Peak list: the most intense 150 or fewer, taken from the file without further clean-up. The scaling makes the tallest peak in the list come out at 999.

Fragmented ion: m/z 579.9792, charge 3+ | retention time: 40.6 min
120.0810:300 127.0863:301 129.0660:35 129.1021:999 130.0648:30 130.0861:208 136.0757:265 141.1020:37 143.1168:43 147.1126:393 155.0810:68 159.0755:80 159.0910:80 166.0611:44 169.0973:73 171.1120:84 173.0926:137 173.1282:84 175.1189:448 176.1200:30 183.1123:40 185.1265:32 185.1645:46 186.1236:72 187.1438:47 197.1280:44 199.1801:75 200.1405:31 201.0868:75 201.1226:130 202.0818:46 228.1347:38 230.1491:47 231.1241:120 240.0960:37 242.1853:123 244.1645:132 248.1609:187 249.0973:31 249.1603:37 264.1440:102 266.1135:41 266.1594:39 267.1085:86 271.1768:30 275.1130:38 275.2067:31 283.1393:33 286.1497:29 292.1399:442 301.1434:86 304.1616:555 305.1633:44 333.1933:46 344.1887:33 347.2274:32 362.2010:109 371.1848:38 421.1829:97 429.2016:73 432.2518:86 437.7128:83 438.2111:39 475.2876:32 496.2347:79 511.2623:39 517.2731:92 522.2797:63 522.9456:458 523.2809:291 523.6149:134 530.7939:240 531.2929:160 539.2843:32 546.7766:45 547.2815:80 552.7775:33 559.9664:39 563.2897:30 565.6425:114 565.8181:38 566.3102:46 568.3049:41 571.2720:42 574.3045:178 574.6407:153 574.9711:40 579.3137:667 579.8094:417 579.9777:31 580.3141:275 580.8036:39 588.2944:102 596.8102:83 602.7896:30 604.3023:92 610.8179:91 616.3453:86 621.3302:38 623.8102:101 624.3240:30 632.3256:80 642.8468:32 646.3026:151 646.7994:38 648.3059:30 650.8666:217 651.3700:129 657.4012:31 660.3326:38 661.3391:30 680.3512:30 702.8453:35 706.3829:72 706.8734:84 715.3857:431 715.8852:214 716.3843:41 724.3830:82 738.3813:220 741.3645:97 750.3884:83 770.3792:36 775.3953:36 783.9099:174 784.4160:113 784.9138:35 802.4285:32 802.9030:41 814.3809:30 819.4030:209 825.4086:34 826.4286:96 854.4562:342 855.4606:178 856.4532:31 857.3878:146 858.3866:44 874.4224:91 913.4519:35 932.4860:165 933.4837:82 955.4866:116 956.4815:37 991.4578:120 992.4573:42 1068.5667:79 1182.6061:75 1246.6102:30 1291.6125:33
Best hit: K[+43.0058]HEGLERDLAALNTK - 0.85; [+43.0058]-KHEGLERDLAALNTK - 0.05
Formula: C73H124N24O25 | Theoretical neutral mass: 1736.9169 Da | Error: -0.7 ppm | Matched intensity: 38% | Backbone bonds with an ion: 9 of 14 | Residues the ladder does not order: G4-L5, E6-A10
Fragment matches for the first candidate: y1-H2O at 129.1021 | y14(3+) at 522.9456 | b2-NH3 at 292.1399 | y13(2+) at 715.3857 | y1 at 147.1126 | y14(3+) 13C at 523.2809 | y12(2+) at 650.8666 | y13(2+) 13C at 715.8852 | y1-NH3 at 130.0861 | y2 at 248.1609 | parent-NH3(3+) at 574.3045 | y14(2+) at 783.9099 | parent-NH3(3+) 13C at 574.6407 | y3-NH3(2+) at 173.0926 | y14(3+) 13C2 at 523.6149 | y12(2+) 13C at 651.3700 | b8-NH3 at 991.4578 | y14(2+) 13C at 784.4160 | y3 at 362.2010 | b10-NH3(2+) at 588.2944 | b11-NH3(2+) at 623.8102 | b3-NH3 at 421.1829 | y13-NH3(2+) at 706.8734 | b10(2+) at 596.8102 | b11(2+) at 632.3256 | b8-NH3(2+) at 496.2347 | y13-H2O(2+) at 706.3829 | y2-H2O at 230.1491 | b8-NH3 13C at 992.4573 | y13(2+) 13C2 at 716.3843 | parent-NH3(3+) 13C2 at 574.9711 | y10(2+) at 565.8181 | y14-NH3(2+) at 775.3953 | y14(2+) 13C2 at 784.9138 | b9-NH3(2+) at 552.7775 | y3-H2O at 344.1887 | y4 at 475.2876 | parent(3+) at 579.9777 | b11-NH3 at 1246.6102 | b12-NH3(2+) at 680.3512

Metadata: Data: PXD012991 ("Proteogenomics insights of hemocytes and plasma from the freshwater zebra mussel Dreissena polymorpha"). The sample was taken from Dreissena polymorpha. The digesting enzyme was trypsin. Data acquired on Q Exactive.